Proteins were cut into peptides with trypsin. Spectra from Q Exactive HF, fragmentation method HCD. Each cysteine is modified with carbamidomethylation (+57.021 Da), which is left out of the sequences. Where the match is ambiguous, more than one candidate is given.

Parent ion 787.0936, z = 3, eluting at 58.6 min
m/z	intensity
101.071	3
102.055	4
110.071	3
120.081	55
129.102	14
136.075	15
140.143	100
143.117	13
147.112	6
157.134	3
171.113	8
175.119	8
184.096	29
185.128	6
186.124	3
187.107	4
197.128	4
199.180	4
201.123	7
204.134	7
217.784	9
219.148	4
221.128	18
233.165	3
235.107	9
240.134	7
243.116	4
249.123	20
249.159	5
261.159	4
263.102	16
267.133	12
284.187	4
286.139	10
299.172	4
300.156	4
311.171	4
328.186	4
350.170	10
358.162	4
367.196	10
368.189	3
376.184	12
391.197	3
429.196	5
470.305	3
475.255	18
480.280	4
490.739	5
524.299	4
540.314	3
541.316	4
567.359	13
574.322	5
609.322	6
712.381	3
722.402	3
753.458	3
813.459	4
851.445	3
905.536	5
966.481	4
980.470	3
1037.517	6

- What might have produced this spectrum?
  AVDVLAK[Succinyl]EIGLLADEIEIYGK [99%]

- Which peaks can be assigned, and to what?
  [(102.06, "Imm-E"), (129.10, "y1-H2O"), (136.08, "Imm-Y"), (143.12, "a2"), (147.11, "y1"), (171.11, "b2"), (186.12, "y2-H2O"), (187.11, "y2-NH3"), (204.13, "y2"), (286.14, "b3"), (350.17, "y3-NH3"), (367.20, "y3"), (480.28, "y4"), (609.32, "y5"), (722.40, "y6"), (851.45, "y7"), (966.48, "y8"), (1037.52, "y9")]

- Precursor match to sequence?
  The calculated m/z equals 787.0929; accordingly, the error equals +0.8 ppm.

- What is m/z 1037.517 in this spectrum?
  m/z: 1037.517 | Ion: y9 | Description: the last 9 residues (ADEIEIYGK), charge 1+

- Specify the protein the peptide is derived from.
  Monofunctional C1-tetrahydrofolate synthase, mitochondrial (Mthfd1l, Q3V3R1), residues 372 to 392.